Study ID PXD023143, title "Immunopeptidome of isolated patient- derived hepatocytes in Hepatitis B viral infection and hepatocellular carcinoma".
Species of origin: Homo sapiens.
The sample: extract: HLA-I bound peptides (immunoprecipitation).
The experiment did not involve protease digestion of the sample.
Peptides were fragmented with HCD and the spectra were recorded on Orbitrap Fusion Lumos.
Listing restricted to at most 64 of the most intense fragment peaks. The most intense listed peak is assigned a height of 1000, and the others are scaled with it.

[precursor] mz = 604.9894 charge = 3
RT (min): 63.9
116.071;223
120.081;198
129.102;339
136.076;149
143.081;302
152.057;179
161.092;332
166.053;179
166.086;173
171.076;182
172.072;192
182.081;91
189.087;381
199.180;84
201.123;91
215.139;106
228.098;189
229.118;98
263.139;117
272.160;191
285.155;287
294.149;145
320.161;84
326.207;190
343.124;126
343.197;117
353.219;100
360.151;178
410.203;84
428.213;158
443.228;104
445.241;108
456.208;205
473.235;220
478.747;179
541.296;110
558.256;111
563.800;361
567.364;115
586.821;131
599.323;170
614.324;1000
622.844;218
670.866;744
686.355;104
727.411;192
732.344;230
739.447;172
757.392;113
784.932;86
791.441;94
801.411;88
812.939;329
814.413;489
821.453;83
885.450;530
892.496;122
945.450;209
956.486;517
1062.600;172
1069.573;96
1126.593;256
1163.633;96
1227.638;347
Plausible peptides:
1. STGNLITGLAAGAKTYKM[Oxidation] (confidence 99%)
Modifications: oxidation on M18
Elemental formula: C78H133N21O26S
Calculated monoisotopic mass: 1811.9451 Da
Protein: Carbamoyl-phosphate synthase [ammonia], mitochondrial (CPS1, P31327)
Residues: 294-311
Protein's organism: Homo sapiens
Order taken from the database: S1-T2, G3-N4, T15-Y16
Fragment ions: 614.32 y12^2, 670.87 y13^2, 885.45 y8, 956.49 y9, 814.41 y7, 189.09 b2, 563.80 y11^2, 1227.64 y12, 161.09 a2, 812.94 y16^2, 143.08 int(AA), 285.16 int(GNL), 1126.59 y11, 473.24 b5, 456.21 b5-NH3, 172.07 int(GN), 727.41 y14^2, 272.16 int(ITG), 228.10 b3-H2O, 171.08 b2-H2O, 478.75 y9^2, 166.05 y1, 360.15 b4, 1062.60 y11-CH4SO, 136.08 immonium Y, 294.15 y2, 343.12 b4-NH3, 343.20 int(TGLA), 757.39 y6, 558.26 y4, 445.24 a5, 215.14 int(IT), 443.23 y8^2, 686.36 y5, 1069.57 y10, 821.45 y8-CH4SO